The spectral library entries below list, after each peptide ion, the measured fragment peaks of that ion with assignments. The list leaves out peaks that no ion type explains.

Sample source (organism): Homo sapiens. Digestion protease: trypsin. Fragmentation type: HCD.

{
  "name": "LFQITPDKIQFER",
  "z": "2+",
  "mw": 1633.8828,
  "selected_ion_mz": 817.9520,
  "mz": [1032.549, 389.219, 1133.599, 101.072, 120.081, 233.165, 820.469, 1246.682, 261.160, 175.119, 679.362, 276.135, 687.874, 761.908, 761.411, 214.155, 678.868, 516.778, 242.150, 579.293, 567.301, 809.437, 603.350, 502.304, 215.140, 197.129],
  "intensity": [999, 540, 504, 408, 368, 304, 259, 257, 246, 209, 206, 195, 122, 121, 93, 85, 84, 82, 81, 81, 80, 78, 65, 65, 58, 58],
  "ann": ["y8", "b3", "y9", "immonium Q", "immonium F", "a2", "y6", "y10", "b2", "y1", "y11-17^2", "FQ internal", "y11^2", "y12^2+i", "y12^2", "QI-28 internal", "y11-18^2", "y8^2", "QI internal", "y4", "y9^2", "prec-17^2", "b5", "b4", "IT internal", "IT-18 internal"]
}
Chance of being right: 99%